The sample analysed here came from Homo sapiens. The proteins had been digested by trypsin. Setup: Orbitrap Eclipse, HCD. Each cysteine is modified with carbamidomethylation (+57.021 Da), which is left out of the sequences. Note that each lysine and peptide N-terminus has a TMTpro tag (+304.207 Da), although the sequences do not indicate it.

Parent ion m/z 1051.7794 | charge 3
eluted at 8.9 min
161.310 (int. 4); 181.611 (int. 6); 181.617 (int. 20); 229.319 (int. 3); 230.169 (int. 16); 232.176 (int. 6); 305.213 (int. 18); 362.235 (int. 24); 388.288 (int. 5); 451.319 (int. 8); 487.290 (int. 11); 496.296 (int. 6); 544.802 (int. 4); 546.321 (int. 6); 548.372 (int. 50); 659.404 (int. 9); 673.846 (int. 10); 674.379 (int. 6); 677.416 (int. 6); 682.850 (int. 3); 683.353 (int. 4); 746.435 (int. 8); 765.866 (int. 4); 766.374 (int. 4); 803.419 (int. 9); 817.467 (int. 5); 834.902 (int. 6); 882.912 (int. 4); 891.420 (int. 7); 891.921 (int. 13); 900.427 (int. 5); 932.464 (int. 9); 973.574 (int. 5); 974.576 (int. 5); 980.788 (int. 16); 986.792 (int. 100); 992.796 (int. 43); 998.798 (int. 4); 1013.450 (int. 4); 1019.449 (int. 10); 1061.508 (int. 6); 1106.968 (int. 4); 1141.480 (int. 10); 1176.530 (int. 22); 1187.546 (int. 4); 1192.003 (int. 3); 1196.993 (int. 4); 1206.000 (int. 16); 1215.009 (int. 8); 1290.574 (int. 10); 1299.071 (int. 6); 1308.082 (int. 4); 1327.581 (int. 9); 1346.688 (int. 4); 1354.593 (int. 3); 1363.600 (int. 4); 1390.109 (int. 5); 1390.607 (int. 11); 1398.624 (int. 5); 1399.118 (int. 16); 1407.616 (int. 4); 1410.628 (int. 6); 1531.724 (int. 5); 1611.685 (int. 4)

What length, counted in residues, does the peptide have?
A total of 21 residues.

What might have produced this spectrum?
GPSQEEEDNHS[+79.9663]DEEDRAS[+79.9663]EPK
How sure: confident

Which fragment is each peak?
451.319 y1 | 548.372 y2 | 677.416 y3 | 362.235 b1 | 546.321 b3 | 674.379 b4 | 803.419 b5 | 932.464 b6 | 1061.508 b7 | 1176.530 b8 | 1290.574 b9 | 659.404 y3-18 | 746.435 y4-98 | 817.467 y5-98 | 973.574 y6-98 | 487.290 y6-98(2+) | 544.802 y7-98(2+) | 1346.688 y9-98 | 673.846 y9-98(2+) | 1611.685 b12-98 | 305.213 tag ion | 974.576 y6-98 M+1

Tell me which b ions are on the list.
b1, b3, b4, b5, b6, b7, b8 and b9.

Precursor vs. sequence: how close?
The calculated m/z comes out at 1051.7775, for an error of +1.8 ppm.

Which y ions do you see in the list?
y1, y2 and y3.

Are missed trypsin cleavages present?
Total missed: 1 (after R16).